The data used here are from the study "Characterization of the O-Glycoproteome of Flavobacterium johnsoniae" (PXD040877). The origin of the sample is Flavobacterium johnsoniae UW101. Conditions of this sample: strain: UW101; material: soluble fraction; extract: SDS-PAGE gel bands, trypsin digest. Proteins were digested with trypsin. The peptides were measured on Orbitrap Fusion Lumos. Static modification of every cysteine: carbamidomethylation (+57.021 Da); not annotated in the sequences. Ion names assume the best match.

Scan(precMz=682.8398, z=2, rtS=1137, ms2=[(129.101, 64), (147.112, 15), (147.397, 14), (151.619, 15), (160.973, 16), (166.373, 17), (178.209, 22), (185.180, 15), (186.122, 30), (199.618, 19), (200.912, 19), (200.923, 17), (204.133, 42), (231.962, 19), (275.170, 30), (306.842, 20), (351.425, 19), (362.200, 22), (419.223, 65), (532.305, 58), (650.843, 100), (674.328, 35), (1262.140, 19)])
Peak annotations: 147.11 = y1 +K, 204.13 = y2 +G, 275.17 = y3 +A, 362.20 = y4 +S, 419.22 = y5 +G, 532.31 = y6 +I, 129.10 = y1-H2O, 186.12 = y2-H2O, 650.84 = parent-CH4SO^2, 674.33 = parent-NH3^2
Top hit: KEM[+15.9949]NNTVIGSAGK
Match probability: 0.99
Modifications: oxidation on M3
Monoisotopic mass: 1363.6766 Da
Explained intensity: 67%
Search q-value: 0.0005
Protein match: Heavy metal efflux pump, CzcA family (Fjoh_4462, A5FBE9)
Protein positions: 435-447
Measured neutral mass: 1363.665 Da
Order not fixed by the main ion series: K1-V7